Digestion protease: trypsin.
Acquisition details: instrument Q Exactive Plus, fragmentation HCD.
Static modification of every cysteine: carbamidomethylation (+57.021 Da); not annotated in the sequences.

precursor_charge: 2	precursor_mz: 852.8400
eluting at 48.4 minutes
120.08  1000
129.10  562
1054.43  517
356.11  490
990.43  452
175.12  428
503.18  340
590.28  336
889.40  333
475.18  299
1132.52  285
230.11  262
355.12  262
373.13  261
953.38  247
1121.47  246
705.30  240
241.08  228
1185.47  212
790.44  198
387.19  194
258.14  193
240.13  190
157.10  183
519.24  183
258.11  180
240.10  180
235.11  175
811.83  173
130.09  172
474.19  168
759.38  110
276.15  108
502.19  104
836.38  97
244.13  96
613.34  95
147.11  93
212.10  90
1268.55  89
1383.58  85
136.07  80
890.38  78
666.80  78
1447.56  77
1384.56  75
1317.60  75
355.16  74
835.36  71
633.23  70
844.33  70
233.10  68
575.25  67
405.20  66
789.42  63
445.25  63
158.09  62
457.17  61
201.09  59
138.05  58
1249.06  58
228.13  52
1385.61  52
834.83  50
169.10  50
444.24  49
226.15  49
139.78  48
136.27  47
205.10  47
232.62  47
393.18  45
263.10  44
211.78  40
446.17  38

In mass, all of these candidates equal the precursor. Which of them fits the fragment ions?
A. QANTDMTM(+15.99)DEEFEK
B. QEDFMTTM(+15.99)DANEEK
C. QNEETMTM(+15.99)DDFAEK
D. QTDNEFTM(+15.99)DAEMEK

B

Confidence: 99%
Explained peaks:
F immonium	120.08
y1-H2O	129.10
y1-NH3	130.09
y1	147.11
internal MT-CO	205.10
a2	230.11
internal MT	233.10
internal DF-CO	235.11
b2-H2O	240.10
b2-NH3	241.08
b2	258.11
y2-H2O	258.14
internal DF	263.10
y2	276.15
b3-H2O	355.12
b3-NH3	356.11
b3	373.13
y3-H2O	387.19
y3	405.20
b4-H2O	502.19
b4-NH3	503.18
y4	519.24
y5	590.28
b5-H2O	633.23
y6	705.30
prec-NH3²⁺	844.33
y8	953.38
y9-CH4SO	990.43
y9	1054.43
y10-CH4SO	1121.47
y10	1185.47
y11-CH4SO	1268.55
y12	1447.56